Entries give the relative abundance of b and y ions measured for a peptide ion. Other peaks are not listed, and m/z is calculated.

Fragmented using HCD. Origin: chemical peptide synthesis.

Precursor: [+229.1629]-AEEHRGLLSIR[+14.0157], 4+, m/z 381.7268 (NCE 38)
189.135 | 86% <y1>
284.822 | 30% <b5³⁺>
301.207 | 42% <b1>
302.219 | 30% <y2>
303.830 | 10% <b6³⁺>
348.679 | 9% <b4²⁺>
389.251 | 100% <y3>
414.774 | 15% <y7²⁺>
426.730 | 31% <b5²⁺>
430.250 | 52% <b2>
455.241 | 47% <b6²⁺>
483.304 | 12% <y8²⁺>
502.335 | 15% <y4>
511.783 | 20% <b7²⁺>
559.292 | 38% <b3>
672.440 | 8% <y6>
696.351 | 7% <b4>

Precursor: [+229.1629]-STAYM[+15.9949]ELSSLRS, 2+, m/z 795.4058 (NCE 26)
262.151 | 9% <y2>
317.202 | 32% <b1>
375.235 | 5% <y3>
418.250 | 16% <b2>
462.267 | 10% <y4>
489.287 | 27% <b3>
549.299 | 12% <y5>
662.383 | 53% <y6>
742.884 | 100% <b11²⁺>
791.426 | 12% <y7>
799.386 | 15% <b5>
928.428 | 51% <b6>
1041.512 | 30% <b7>
1101.525 | 17% <y9>
1128.544 | 14% <b8>
1172.562 | 15% <y10>
1273.609 | 18% <y11>

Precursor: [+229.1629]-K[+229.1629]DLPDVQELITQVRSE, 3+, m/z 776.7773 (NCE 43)
148.060 | 2% <y1>
235.092 | 2% <y2>
294.218 | 4% <b1²⁺>
351.731 | 100% <b2²⁺>
391.194 | 4% <y3>
408.273 | 15% <b3²⁺>
456.800 | 3% <b4²⁺>
490.262 | 4% <y4>
514.313 | 88% <b5²⁺>
563.847 | 10% <b6²⁺>
587.428 | 4% <b1>
618.321 | 5% <y5>
627.877 | 17% <b7²⁺>
692.398 | 18% <b8²⁺>
702.455 | 18% <b2>
719.368 | 17% <y6>
748.940 | 2% <b9²⁺>
815.539 | 5% <b3>
832.452 | 12% <y7>
945.536 | 11% <y8>
969.569 | 1% <b13²⁺>
1027.619 | 9% <b5>
1074.579 | 9% <y9>
1126.687 | 2% <b6>
1202.638 | 5% <y10>
1301.706 | 5% <y11>
1383.788 | 1% <b8>
1416.733 | 2% <y12>
1513.786 | 2% <y13>

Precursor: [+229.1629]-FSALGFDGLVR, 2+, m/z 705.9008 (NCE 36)
175.119 | 21% <y1>
274.187 | 2% <y2>
377.239 | 11% <b1>
444.293 | 74% <y4>
464.271 | 7% <b2>
535.308 | 10% <b3>
559.320 | 9% <y5>
648.392 | 9% <b4>
705.413 | 14% <b5>
706.388 | 100% <y6>
763.410 | 3% <y7>
852.482 | 4% <b6>
876.494 | 2% <y8>
947.531 | 2% <y9>
967.509 | 13% <b7>
1024.530 | 4% <b8>
1034.563 | 4% <y10>
1137.614 | 2% <b9>
1236.683 | 1% <b10>

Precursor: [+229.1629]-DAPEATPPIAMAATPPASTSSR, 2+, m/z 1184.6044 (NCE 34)
175.119 | 6% <y1>
262.151 | 2% <y2>
345.197 | 54% <b1>
349.183 | 3% <y3>
416.234 | 66% <b2>
450.231 | 3% <y4>
513.287 | 6% <b3>
537.263 | 3% <y5>
608.300 | 2% <y6>
642.330 | 35% <b4>
705.353 | 7% <y7>
713.367 | 55% <b5>
729.375 | 1% <y15²⁺>
777.901 | 34% <y16²⁺>
802.405 | 76% <y8>
814.414 | 100% <b6>
903.453 | 14% <y9>
911.467 | 4% <b7>
974.490 | 11% <y10>
976.991 | 3% <y20²⁺>
1045.527 | 11% <y11>
1121.604 | 6% <b9>
1176.568 | 12% <y12>
1192.641 | 7% <b10>
1247.605 | 14% <y13>
1323.682 | 5% <b11>
1360.689 | 2% <y14>
1394.719 | 4% <b12>
1457.742 | 12% <y15>
1465.756 | 6% <b13>
1554.794 | 69% <y16>
1566.803 | 8% <b14>
1655.842 | 8% <y17>
1726.879 | 5% <y18>
1952.975 | 7% <y20>

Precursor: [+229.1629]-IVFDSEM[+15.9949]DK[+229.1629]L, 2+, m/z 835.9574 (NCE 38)
343.254 | 100% <b1>
442.323 | 67% <b2>
489.360 | 100% <y2>
589.391 | 19% <b3>
604.387 | 15% <y3>
704.418 | 70% <b4>
751.422 | 2% <y4>
770.410 | 2% <b9²⁺>
791.450 | 13% <b5>
920.493 | 18% <b6>
967.497 | 6% <y6>
1082.524 | 3% <y7>
1182.555 | 5% <b8>
1229.592 | 3% <y8>
1328.661 | 5% <y9>

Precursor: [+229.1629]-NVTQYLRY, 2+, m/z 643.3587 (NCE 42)
182.081 | 4% <y1>
338.182 | 8% <y2>
344.213 | 50% <b1>
443.282 | 34% <b2>
451.266 | 9% <y3>
544.329 | 51% <b3>
552.822 | 3% <b7²⁺>
614.330 | 7% <y4>
672.388 | 100% <b4>
742.388 | 6% <y5>
835.451 | 48% <b5>
843.436 | 17% <y6>
942.504 | 11% <y7>

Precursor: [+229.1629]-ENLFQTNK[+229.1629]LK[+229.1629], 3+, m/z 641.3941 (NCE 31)
359.213 | 15% <b1>
376.276 | 32% <y1>
423.812 | 100% <y3²⁺>
473.256 | 8% <b2>
480.834 | 8% <y4²⁺>
489.360 | 15% <y2>
531.358 | 15% <y5²⁺>
586.340 | 16% <b3>
595.387 | 8% <y6²⁺>
668.921 | 13% <y7²⁺>
717.411 | 15% <b8²⁺>
725.463 | 8% <y8²⁺>
733.408 | 13% <b4>
773.953 | 16% <b9²⁺>
782.485 | 21% <y9²⁺>
861.467 | 15% <b5>
962.514 | 6% <b6>
1061.708 | 5% <y5>
1076.557 | 5% <b7>

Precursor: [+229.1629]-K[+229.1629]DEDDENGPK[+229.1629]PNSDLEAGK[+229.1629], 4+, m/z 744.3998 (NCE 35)
217.152 | 2% <y2²⁺>
294.218 | 2% <b1²⁺>
351.731 | 55% <b2²⁺>
376.276 | 21% <y1>
416.252 | 11% <b3²⁺>
433.297 | 60% <y2>
473.766 | 58% <b4²⁺>
474.764 | 3% <y7²⁺>
504.334 | 81% <y3>
531.279 | 86% <b5²⁺>
531.785 | 33% <y8²⁺>
580.311 | 5% <y9²⁺>
587.428 | 4% <b1>
595.801 | 27% <b6²⁺>
605.995 | 39% <b10³⁺>
633.377 | 55% <y4>
638.346 | 4% <b11³⁺>
652.822 | 28% <b7²⁺>
676.360 | 17% <b12³⁺>
677.025 | 6% <y15³⁺>
681.333 | 26% <b8²⁺>
702.455 | 11% <b2>
705.370 | 6% <b13³⁺>
729.859 | 6% <b9²⁺>
743.713 | 100% <b14³⁺>
746.461 | 58% <y5>
758.940 | 4% <y10²⁺>
781.407 | 19% <b15³⁺>
807.467 | 15% <y11²⁺>
824.422 | 30% <b16³⁺>
835.978 | 23% <y12²⁺>
848.101 | 8% <b17³⁺>
861.488 | 15% <y6>
892.999 | 8% <y13²⁺>
908.488 | 23% <b10²⁺>
946.525 | 13% <b4>
948.520 | 22% <y7>
957.520 | 25% <y14²⁺>
1014.036 | 4% <b12²⁺>
1015.034 | 16% <y15²⁺>
1061.552 | 18% <b5>
1062.563 | 13% <y8>
1072.547 | 5% <y16²⁺>
1115.066 | 14% <b14²⁺>
1137.068 | 7% <y17²⁺>
1159.616 | 57% <y9>
1171.608 | 4% <b15²⁺>
1190.594 | 8% <b6>
1194.582 | 4% <y18²⁺>
1236.129 | 4% <b16²⁺>
1304.637 | 11% <b7>
1361.659 | 9% <b8>

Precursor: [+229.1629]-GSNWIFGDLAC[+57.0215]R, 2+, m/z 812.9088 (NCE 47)
175.119 | 74% <y1>
287.192 | 33% <b1>
335.150 | 15% <y2>
374.224 | 34% <b2>
406.187 | 12% <y3>
488.267 | 100% <b3>
519.271 | 69% <y4>
634.298 | 3% <y5>
674.346 | 52% <b4>
691.319 | 4% <y6>
787.430 | 15% <b5>
838.388 | 5% <y7>
934.498 | 2% <b6>
951.472 | 2% <y8>
991.520 | 1% <b7>
1106.547 | 7% <b8>
1137.551 | 1% <y9>